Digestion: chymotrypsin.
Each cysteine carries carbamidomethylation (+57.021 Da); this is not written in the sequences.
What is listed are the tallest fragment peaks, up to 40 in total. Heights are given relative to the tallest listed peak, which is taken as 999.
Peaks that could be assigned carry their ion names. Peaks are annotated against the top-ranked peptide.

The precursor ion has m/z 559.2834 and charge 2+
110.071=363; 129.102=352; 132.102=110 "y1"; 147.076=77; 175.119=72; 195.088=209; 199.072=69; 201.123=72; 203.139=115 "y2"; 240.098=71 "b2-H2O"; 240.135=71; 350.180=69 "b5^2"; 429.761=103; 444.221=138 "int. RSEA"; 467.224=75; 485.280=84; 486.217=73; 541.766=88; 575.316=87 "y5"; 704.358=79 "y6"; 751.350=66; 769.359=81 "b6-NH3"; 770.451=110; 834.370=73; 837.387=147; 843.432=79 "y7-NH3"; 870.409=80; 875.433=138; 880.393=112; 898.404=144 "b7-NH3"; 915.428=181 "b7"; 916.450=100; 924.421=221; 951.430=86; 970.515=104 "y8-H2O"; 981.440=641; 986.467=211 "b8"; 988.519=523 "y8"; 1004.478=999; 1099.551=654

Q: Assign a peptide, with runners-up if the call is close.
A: EQRERSEAL (high)